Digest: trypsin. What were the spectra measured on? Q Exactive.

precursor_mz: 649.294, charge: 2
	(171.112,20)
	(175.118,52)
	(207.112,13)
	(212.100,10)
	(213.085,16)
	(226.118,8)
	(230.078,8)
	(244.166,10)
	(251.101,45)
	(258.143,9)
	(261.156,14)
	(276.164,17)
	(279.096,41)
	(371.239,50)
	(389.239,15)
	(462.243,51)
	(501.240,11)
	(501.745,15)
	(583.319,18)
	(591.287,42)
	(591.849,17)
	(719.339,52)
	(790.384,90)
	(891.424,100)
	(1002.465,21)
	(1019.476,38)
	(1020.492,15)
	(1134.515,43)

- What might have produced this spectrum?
  YDQALQAGM(+15.99)ER, probability 98%

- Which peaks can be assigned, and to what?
  y1 at 175.118 | a2 at 251.101 | b2 at 279.096 | y9-H2O^2 at 501.240 | y9-NH3^2 at 501.745 | b5 at 591.287 | b6 at 719.339 | b7 at 790.384 | y8 at 891.424 | y9-NH3 at 1002.465 | y9 at 1019.476 | y10 at 1134.515